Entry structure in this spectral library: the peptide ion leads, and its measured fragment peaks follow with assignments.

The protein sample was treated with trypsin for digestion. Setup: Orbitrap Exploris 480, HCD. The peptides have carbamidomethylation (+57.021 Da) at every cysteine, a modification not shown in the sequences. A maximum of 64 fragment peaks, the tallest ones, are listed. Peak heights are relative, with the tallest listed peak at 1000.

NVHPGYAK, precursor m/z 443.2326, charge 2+
(110.071 501) [immonium H]
(112.087 44)
(115.086 57)
(120.081 81)
(122.081 41)
(127.087 43)
(129.102 1000) [y1-H2O]
(130.086 182) [y1-NH3]
(133.043 72)
(136.075 213) [immonium Y]
(141.066 50)
(141.102 48)
(147.113 258) [y1]
(155.081 65)
(158.092 57)
(159.076 49)
(169.097 72)
(169.133 72)
(175.119 243)
(178.053 39)
(183.149 38)
(186.124 277) [a2]
(187.106 45)
(197.129 38)
(199.108 57)
(200.139 38) [y2-H2O]
(201.123 54) [y2-NH3]
(213.087 38)
(215.139 37)
(218.150 89) [y2]
(221.083 62)
(225.098 51)
(226.118 53)
(235.120 53)
(239.094 118)
(244.166 71)
(246.127 43)
(313.183 56)
(318.144 92) [int(PGY)]
(333.166 109) [b3-H2O]
(334.152 37) [b3-NH3]
(336.676 86) [y6++]
(351.177 106) [b3]
(381.212 39) [y3]
(389.182 83) [int(PGYA)]
(391.203 72)
(400.229 138)
(426.196 46)
(433.728 57)
(434.225 78) [parent-H2O++]
(435.222 44)
(438.236 70) [y4]
(458.234 45)
(488.296 55)
(515.251 45)
(527.331 97)
(535.288 349) [y5]
(625.352 66)
(654.329 91)
(655.324 130) [y6-NH3]
(656.324 156)
(672.346 89) [y6]
(729.354 42)
(755.393 85)
Confidence: 99%

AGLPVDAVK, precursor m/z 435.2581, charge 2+
(110.071 176)
(115.086 39)
(120.080 364)
(129.065 156) [b2]
(129.102 624) [y1-H2O]
(130.086 213) [y1-NH3]
(136.075 785)
(141.065 40)
(143.117 248)
(147.112 430) [y1]
(157.133 49)
(158.092 59)
(159.077 50)
(159.112 46)
(169.133 284)
(171.113 83)
(173.128 188)
(175.119 351)
(185.164 185)
(187.070 51)
(187.144 39)
(192.101 39)
(193.096 130)
(197.128 195)
(199.108 40)
(199.180 55)
(200.138 45)
(201.123 109)
(203.102 51)
(204.134 85)
(213.160 40)
(215.138 46)
(227.101 77)
(228.135 40)
(240.133 46)
(242.150 89) [b3]
(244.165 76)
(246.182 85) [y2]
(251.142 40)
(260.195 50)
(286.139 86) [int(VDA)]
(312.154 311) [int(PVD)]
(314.686 557) [y6++]
(317.216 151) [y3]
(329.181 40)
(329.675 65)
(355.198 82)
(371.235 76)
(374.250 56)
(383.191 676) [int(PVDA)]
(432.245 303) [y4]
(454.264 122)
(482.259 187) [int(PVDAV)]
(486.295 82)
(531.313 208) [y5]
(601.375 109)
(603.303 42)
(628.363 1000) [y6]
(657.352 41)
(658.340 52)
(659.352 58)
(714.460 122)
(798.468 60) [y8]
(842.551 40)
Confidence: 99%

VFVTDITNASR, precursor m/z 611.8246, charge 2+
(110.071 266)
(115.086 92)
(120.080 1000) [immonium F]
(127.086 145)
(129.102 590)
(130.086 118)
(131.080 92)
(136.075 404)
(141.101 103)
(143.117 144)
(147.112 241)
(155.081 244)
(157.060 87)
(157.133 101)
(158.092 118) [y1-NH3]
(159.076 170)
(169.132 86)
(171.112 102)
(173.091 95)
(173.128 102)
(175.118 493) [y1]
(183.112 136)
(185.128 89)
(186.087 97)
(186.122 149)
(187.070 141)
(199.179 108)
(201.122 257)
(213.031 92)
(215.139 86)
(219.148 853) [a2]
(226.117 146)
(228.133 314)
(229.116 129)
(244.092 177)
(247.143 624) [b2]
(248.069 159)
(255.144 122)
(272.088 159)
(272.169 165)
(294.180 137)
(359.203 111)
(363.095 263)
(508.287 87)
(545.281 157)
(548.275 189) [y5]
(616.317 226)
(652.327 96)
(661.361 279) [y6]
(712.336 113)
(714.386 289)
(733.395 392)
(745.359 270)
(776.386 244) [y7]
(858.447 176)
(859.445 179)
(866.422 121)
(877.432 646) [y8]
(908.462 165)
(955.532 138)
(973.471 282)
(976.500 547) [y9]
(1021.546 93)
(1092.594 90)
Confidence: 99%

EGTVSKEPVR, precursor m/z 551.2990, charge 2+
(110.072 66)
(120.081 66)
(122.081 78)
(129.066 43)
(129.102 480)
(130.087 168)
(136.076 63)
(147.113 225)
(155.119 43)
(158.093 69) [y1-NH3]
(159.076 54) [a2]
(169.062 97) [b2-H2O]
(173.128 127)
(175.119 358) [y1]
(178.054 63)
(187.071 123) [b2]
(195.077 66)
(204.135 58)
(213.088 78)
(216.136 107) [int(SK)]
(218.151 141)
(221.085 57)
(224.104 75)
(240.134 44) [int(KE-H2O)]
(242.115 71)
(249.162 88)
(258.146 58) [int(KE)]
(270.108 231) [b3-H2O]
(275.171 167)
(277.156 48)
(288.117 192) [b3]
(323.170 127)
(334.136 48)
(334.181 62)
(338.185 70)
(341.185 90)
(354.216 56) [y3-NH3]
(358.208 134) [y6++]
(359.195 49)
(369.180 59) [b4-H2O]
(371.240 402) [y3]
(407.745 78) [y7++]
(438.234 82)
(449.262 51) [y8-H2O++]
(449.754 43) [y8-NH3++]
(456.210 51) [b5-H2O]
(458.270 74) [y8++]
(477.773 45) [y9-H2O++]
(482.270 59) [y4-H2O]
(486.776 117) [y9++]
(499.268 409)
(500.283 291) [y4]
(519.730 89)
(533.286 81)
(534.279 45)
(542.294 326) [parent-H2O++]
(628.378 233) [y5]
(697.402 56) [y6-H2O]
(715.409 1000) [y6]
(715.566 50)
(814.474 225) [y7]
(815.489 88)
(851.438 107)
(869.447 72)
Confidence: 99%

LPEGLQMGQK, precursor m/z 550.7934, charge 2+
(110.071 368)
(115.086 91)
(120.080 363)
(129.102 1000) [y1-H2O]
(130.086 236) [y1-NH3]
(136.075 779)
(141.102 179)
(143.117 211)
(147.112 468) [y1]
(157.133 877)
(159.091 139)
(169.097 163)
(171.113 99)
(173.128 72)
(175.119 299)
(183.113 104)
(183.148 133) [a2]
(185.128 447)
(185.163 199)
(186.123 311)
(187.143 123)
(197.128 79)
(199.107 218)
(199.180 89)
(200.139 170)
(201.123 155)
(204.134 91)
(207.112 175)
(211.144 116) [b2]
(213.158 88)
(215.138 115)
(227.102 188)
(228.133 72)
(235.107 201)
(240.134 123)
(249.160 77)
(253.093 102)
(258.149 85)
(260.196 102)
(279.134 118)
(301.130 93)
(329.126 112)
(332.192 104) [y3]
(400.144 222)
(443.732 97)
(463.229 105) [y4]
(494.247 481) [y9++]
(525.250 92)
(529.186 74)
(591.292 82) [y5]
(652.351 99)
(658.226 93)
(677.358 118)
(740.329 102)
(761.396 425) [y7]
(789.411 95)
(844.306 108)
(863.440 93)
(872.412 77)
(886.457 167)
(887.479 103)
(890.434 309) [y8]
(915.341 158)
(987.494 147) [y9]
Confidence: 99%

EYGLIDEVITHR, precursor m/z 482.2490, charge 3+
(110.070 134) [immonium H]
(115.086 56)
(120.080 783)
(129.101 372)
(130.064 74)
(130.085 69)
(132.101 305)
(136.074 1000) [immonium Y]
(141.101 62)
(143.116 538) [int(GL-CO)]
(147.112 128)
(157.132 353)
(159.090 173)
(166.085 79)
(169.095 65)
(171.111 214) [int(GL)]
(173.127 156)
(175.117 376) [y1]
(183.111 99)
(183.148 68)
(185.127 152)
(185.163 112) [int(VI-CO)]
(187.143 70) [int(IT-CO)]
(189.121 104)
(199.178 195)
(200.138 62)
(201.121 304) [int(ID-CO)]
(202.084 113)
(207.112 99) [y3++]
(213.158 55) [int(VI)]
(215.137 101) [int(IT)]
(217.080 95) [int(DE-CO)]
(228.133 59)
(229.116 257) [int(ID)]
(235.106 59)
(245.075 211) [int(DE)]
(247.106 641)
(263.656 69) [y4++]
(265.116 389) [a2]
(275.100 219) [b2-H2O]
(284.194 62) [int(GLI)]
(312.179 117)
(358.158 152) [int(IDE)]
(368.706 91) [y6-H2O++]
(369.200 80) [y6-NH3++]
(413.221 518) [y3]
(417.207 100)
(435.226 185) [y7++]
(445.205 84) [b4-H2O]
(491.764 154) [y8++]
(492.273 96)
(526.305 644) [y4]
(545.232 70)
(550.329 57)
(625.372 316) [y5]
(650.355 90)
(664.375 174)
(736.395 93)
(754.413 276) [y6]
(763.433 74)
(777.454 195)
(851.428 55) [y7-H2O]
(869.438 671) [y7]
(982.517 155) [y8]
Confidence: 90%